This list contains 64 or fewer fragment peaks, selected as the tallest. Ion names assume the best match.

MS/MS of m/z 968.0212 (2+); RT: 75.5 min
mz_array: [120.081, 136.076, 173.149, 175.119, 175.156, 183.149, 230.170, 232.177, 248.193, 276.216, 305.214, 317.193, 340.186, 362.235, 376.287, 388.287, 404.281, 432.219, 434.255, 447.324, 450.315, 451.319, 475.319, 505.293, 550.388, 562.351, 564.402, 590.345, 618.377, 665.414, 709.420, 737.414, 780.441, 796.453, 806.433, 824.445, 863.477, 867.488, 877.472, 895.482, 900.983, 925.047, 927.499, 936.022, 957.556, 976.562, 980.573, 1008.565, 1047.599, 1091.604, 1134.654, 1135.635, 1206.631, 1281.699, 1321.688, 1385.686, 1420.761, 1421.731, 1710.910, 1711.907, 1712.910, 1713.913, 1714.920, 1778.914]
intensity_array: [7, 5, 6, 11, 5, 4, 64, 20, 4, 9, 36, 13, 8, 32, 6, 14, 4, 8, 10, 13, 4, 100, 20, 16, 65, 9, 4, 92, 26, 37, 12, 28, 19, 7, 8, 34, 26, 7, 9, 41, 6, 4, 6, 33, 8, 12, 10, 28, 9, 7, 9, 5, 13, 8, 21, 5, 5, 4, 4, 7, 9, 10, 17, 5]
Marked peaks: 451.319 = y1 +K(tmtpro), 550.388 = y2 +V, 665.414 = y3 +D, 780.441 = y4 +D, 362.235 = b1 +(tmtpro)-G, 475.319 = b2 +L, 590.345 = b3 +D, 737.414 = b4 +F, 824.445 = b5 +S, 895.482 = b6 +A, 1008.565 = b7 +L, 863.477 = y5-CH4SO, 976.562 = y6-CH4SO, 1047.599 = y7-CH4SO, 1281.699 = y9-CH4SO, 806.433 = b5-H2O, 877.472 = b6-H2O, 1091.604 = b8-CH4SO, 1206.631 = b9-CH4SO, 447.324 = a2, 562.351 = a3, 709.420 = a4, 796.453 = a5, 867.488 = a6, 980.573 = a7, 936.022 = prec-CH4SO++, 120.081 = imm. F, 305.214 = cleaved tag
Top candidate: (tmtpro)-GLDFSALM(ox)DDVK(tmtpro)
Estimated confidence: very high
Molecular formula: C73[13C]14H141N15[15N]4O27S | Theoretical neutral mass: 1934.0316 Da | Cleavages seen: 11 of 11 | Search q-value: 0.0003 | Order not shown by the fragments: none

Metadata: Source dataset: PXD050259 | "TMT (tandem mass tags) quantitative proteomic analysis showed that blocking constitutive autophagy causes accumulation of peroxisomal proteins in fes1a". The biological source of the sample is Arabidopsis thaliana. Experimental condition: material: seedlings; medium: MS solid medium. Protease used: trypsin. Instrument: Q Exactive HF; fragmentation: HCD.